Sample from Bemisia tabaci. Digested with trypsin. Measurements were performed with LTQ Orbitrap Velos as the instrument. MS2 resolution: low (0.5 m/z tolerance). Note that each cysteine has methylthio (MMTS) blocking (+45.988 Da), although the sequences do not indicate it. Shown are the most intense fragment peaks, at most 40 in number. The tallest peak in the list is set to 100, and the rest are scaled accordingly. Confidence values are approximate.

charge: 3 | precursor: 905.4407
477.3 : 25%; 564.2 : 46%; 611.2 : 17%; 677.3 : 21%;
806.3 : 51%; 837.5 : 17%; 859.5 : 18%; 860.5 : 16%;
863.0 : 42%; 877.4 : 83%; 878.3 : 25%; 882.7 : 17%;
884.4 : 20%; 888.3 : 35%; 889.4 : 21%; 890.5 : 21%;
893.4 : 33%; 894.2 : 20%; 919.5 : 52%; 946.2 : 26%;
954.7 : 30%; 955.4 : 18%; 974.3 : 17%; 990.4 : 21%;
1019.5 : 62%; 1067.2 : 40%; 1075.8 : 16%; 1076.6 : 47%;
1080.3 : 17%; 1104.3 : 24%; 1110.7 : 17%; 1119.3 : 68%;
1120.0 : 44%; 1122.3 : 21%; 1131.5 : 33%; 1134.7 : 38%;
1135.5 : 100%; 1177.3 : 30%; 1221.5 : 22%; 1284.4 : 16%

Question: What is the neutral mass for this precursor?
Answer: The m/z less the proton mass (1.00728), all multiplied by 3, is 2713.300 Da.

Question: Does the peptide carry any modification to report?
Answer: No, nothing to report.

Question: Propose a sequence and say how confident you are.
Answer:
  LGTSDRTEFDVLFENLAELSDNTK - 99%

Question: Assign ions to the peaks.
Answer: y4 at 477.3, y5 at 564.2, y6 at 677.3, y7 at 806.3, y8 at 877.4, b10 at 1122.3, b11 at 1221.5, b11^2+ at 611.2, b15^2+ at 863.0, b16^2+ at 919.5, b17^2+ at 954.7, b18^2+ at 1019.5, b19^2+ at 1075.8, b20^2+ at 1119.3, b21^2+ at 1177.3, b23^2+ at 1284.4, y8-H2O at 859.5, b17-H2O^2+ at 946.2, b19-H2O^2+ at 1067.2, b20-H2O^2+ at 1110.7, y9 or b9-NH3 at 990.4, y10 or b10-H2O at 1104.3, y8 M+1 at 878.3